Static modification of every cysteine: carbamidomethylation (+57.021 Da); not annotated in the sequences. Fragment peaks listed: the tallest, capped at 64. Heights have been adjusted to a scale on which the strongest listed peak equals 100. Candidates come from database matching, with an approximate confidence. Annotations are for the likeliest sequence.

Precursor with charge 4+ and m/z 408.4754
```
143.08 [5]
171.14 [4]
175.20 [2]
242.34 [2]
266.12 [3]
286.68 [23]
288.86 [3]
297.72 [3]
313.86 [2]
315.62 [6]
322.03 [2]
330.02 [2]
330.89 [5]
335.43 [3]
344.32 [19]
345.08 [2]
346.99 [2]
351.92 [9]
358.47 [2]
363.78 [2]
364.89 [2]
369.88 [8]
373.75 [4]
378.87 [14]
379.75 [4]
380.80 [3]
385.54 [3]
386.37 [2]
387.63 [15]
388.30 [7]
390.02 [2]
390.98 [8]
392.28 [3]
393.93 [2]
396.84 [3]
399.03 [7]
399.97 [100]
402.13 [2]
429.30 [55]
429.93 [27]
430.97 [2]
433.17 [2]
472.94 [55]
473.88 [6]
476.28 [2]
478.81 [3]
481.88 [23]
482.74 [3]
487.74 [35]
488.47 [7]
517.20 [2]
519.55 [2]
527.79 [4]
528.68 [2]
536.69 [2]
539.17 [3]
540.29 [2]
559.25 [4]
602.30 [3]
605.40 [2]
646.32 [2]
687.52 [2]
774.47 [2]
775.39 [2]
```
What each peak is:
429.30 → y8++
472.94 → y9++
487.74 → y13+++
286.68 → y8+++
344.32 → b6++
387.63 → b7++
378.87 → b7-H2O++
143.08 → a2
559.25 → b5
171.14 → b2
602.30 → y11++
774.47 → b7
First choice: GLKEMQSPESVAAKR, 99%
Modified residues: none; Molecular formula: C68H119N21O23S; Monoisotopic mass: 1629.8508 Da; Mass error: +13.3 ppm; Share of listed intensity explained: 43%; Cleavages seen: 5 of 14; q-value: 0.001; Order taken from the database: G1-L2, K3-E4, P8-R15

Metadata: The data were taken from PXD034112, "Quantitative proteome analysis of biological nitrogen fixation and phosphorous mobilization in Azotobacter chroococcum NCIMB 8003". The sample: organism: Azotobacter chroococcum; strain: NCIMB 8003; material: cells. Proteins were cut into peptides with trypsin. Instrument = Orbitrap Fusion; fragmentation = CID. Fragments were measured at unit resolution, so match them within 0.5 m/z.